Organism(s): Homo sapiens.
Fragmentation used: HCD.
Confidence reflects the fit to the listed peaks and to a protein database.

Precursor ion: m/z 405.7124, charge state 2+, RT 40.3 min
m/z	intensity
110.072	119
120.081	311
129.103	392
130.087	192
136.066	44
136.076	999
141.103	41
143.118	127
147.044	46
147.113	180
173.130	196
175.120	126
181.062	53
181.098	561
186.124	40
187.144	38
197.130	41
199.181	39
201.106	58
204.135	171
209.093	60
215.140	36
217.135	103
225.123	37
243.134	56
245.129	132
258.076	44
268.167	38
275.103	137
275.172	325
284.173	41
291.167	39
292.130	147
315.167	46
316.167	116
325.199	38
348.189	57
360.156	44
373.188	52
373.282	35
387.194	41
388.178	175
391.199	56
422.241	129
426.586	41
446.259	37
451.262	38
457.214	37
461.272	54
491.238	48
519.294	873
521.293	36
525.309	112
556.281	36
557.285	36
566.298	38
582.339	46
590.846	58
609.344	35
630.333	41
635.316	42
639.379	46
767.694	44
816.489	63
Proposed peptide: YQPFAGK
How sure: 99%
Lower-ranked matches: none close
Modified residues: none | Mass error: +3.8 ppm | Intensity explained: 57% | Measured neutral mass: 809.410 Da | Stretches of unproven order: Y1-Q2
Peak labels:
110.072	119	n/a
120.081	311	immonium F
129.103	392	y1-H2O+
130.087	192	y1-NH3+
136.066	44	n/a
136.076	999	immonium Y
141.103	41	n/a
143.118	127	n/a
147.044	46	n/a
147.113	180	y1+
173.130	196	n/a
175.120	126	n/a
181.062	53	n/a
181.098	561	n/a
186.124	40	y2-H2O+
187.144	38	n/a
197.130	41	n/a
199.181	39	n/a
201.106	58	n/a
204.135	171	y2+
209.093	60	n/a
215.140	36	n/a
217.135	103	int(PF-CO)
225.123	37	n/a
243.134	56	n/a
245.129	132	int(PF)
258.076	44	n/a
268.167	38	n/a
275.103	137	b2-NH3+
275.172	325	y3+
284.173	41	n/a
291.167	39	n/a
292.130	147	b2+
315.167	46	n/a
316.167	116	int(PFA)
325.199	38	n/a
348.189	57	n/a
360.156	44	n/a
373.188	52	int(QPF)
373.282	35	n/a
387.194	41	n/a
388.178	175	n/a
391.199	56	n/a
422.241	129	y4+
426.586	41	n/a
446.259	37	n/a
451.262	38	n/a
457.214	37	n/a
461.272	54	n/a
491.238	48	n/a
519.294	873	y5+
521.293	36	n/a
525.309	112	n/a
556.281	36	n/a
557.285	36	n/a
566.298	38	n/a
582.339	46	n/a
590.846	58	n/a
609.344	35	n/a
630.333	41	n/a
635.316	42	n/a
639.379	46	n/a
767.694	44	n/a
816.489	63	n/a